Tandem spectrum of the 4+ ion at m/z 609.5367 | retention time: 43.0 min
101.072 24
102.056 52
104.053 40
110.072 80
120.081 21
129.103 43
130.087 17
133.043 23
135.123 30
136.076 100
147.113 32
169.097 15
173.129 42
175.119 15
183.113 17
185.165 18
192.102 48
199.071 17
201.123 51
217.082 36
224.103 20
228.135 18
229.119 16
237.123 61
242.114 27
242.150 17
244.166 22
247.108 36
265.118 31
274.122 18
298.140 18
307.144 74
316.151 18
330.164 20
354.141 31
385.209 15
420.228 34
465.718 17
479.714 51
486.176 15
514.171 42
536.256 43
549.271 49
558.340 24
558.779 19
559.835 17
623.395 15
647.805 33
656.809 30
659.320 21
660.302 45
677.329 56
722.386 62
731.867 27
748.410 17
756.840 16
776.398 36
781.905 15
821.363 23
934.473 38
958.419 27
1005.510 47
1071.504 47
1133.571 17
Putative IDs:
#1 SEHC[Carbamidomethyl]PPLHIPGSMSEVQELC[Carbamidomethyl]K (confidence 0.99)
Mods: carbamidomethylation on C4 and carbamidomethylation on C20; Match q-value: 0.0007; Source protein: Troponin I, fast skeletal muscle (Tnni2, P13412); Residues: 46-66; Organism: Mus musculus; Specificity: one end was not made by the enzyme; Order not fixed by the main ion series: S1-E2, P5-L7, P10-S12, M13-E15
Explained peaks: {"101.07": "immonium Q", "102.06": "immonium E", "104.05": "immonium M", "110.07": "immonium H", "129.10": "y1-H2O", "130.09": "y1-NH3", "133.04": "immonium C(cam)", "147.11": "y1", "199.07": "b2-H2O", "201.12": "int. EV-CO", "217.08": "b2", "224.10": "int. PGS-H2O", "228.14": "int. VQ", "229.12": "int. EV", "242.11": "int. PGS", "274.12": "int. LC[Carbamidomethyl]", "298.14": "int. SEV-H2O", "307.14": "y2", "316.15": "int. SEV", "330.16": "y5-H2O++", "354.14": "b3", "420.23": "y3", "479.71": "b8++", "486.18": "a4", "514.17": "b4", "536.26": "b9++", "549.27": "y4", "558.34": "int. PPLHI", "647.81": "b12-H2O++", "656.81": "b12++", "659.32": "y5-H2O", "660.30": "y5-NH3", "677.33": "y5", "756.84": "b14-H2O++", "776.40": "y6", "821.36": "b7", "958.42": "b8", "1071.50": "b9"}

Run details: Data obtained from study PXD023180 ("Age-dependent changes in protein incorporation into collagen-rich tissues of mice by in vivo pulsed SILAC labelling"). Sample species: Mus musculus. The sample was digested using trypsin. The experiment used HCD for fragmentation.